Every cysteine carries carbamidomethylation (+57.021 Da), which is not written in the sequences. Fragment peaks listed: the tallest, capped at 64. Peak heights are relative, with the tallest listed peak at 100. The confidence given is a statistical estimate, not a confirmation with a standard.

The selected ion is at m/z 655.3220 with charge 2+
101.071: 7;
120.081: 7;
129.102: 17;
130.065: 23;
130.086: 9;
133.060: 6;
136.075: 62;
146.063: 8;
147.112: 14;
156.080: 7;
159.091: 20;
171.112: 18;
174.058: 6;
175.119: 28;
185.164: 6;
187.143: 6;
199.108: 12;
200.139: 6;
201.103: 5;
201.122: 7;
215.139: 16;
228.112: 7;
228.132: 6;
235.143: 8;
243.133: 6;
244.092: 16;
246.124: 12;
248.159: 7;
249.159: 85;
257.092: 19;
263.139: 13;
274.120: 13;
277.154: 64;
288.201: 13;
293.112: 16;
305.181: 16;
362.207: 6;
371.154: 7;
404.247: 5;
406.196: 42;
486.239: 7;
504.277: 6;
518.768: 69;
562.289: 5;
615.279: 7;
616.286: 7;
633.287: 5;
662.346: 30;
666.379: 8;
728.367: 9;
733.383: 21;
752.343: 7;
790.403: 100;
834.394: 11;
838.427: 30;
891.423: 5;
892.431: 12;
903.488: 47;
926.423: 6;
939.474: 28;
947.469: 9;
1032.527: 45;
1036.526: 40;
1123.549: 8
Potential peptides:
1) WSPTGDYVVSAK | 99%
Mods: none; Elemental formula: C60H88N14O19; Calculated monoisotopic mass: 1308.6350 Da; Error: -4.2 ppm; Bond coverage: 8 of 11; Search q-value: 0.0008; Protein match: Aladin seven-bladed propeller domain-containing protein (Mp_5g23340, A0AAF6BLF9); Protein positions: 297-308; Stretches of unproven order: G5-D6, Y7-V8, S10-A11
Fragment assignments: 147.11 y1, 305.18 y3, 404.25 y4, 666.38 y6, 838.43 y8, 939.47 y9, 1036.53 y10, 518.77 y10++, 1123.55 y11, 562.29 y11++, 274.12 b2, 129.10 y1-H2O, 130.09 y1-NH3, 200.14 y2-H2O, 201.12 y2-NH3, 246.12 a2, 362.21 int YVV, 371.15 int PTGD, 633.29 int PTGDYV, 136.08 immonium Y, 159.09 immonium W
Apparently also in the isolation window: LYEIGAGTSEIR/2 at m/z 654.84, with 175.12 y1, 277.15 b2, 288.20 y2, 406.20 b3, 504.28 y4, 662.35 y6, 733.38 y7, 790.40 y8, 903.49 y9, 1032.53 y10

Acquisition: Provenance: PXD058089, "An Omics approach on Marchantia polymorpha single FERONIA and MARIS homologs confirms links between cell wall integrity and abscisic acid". The sample was obtained from Marchantia polymorpha. Conditions of this sample: run type: fraction series; material: thallus with rhizoids; pooled conditions: Tak-1, Tak-2, Mpfer-1, Mpmri-1; extract: strong cation exchange fractionation; fraction: SCX fraction 5. Protease used: trypsin. Acquisition: HCD on Q Exactive Plus.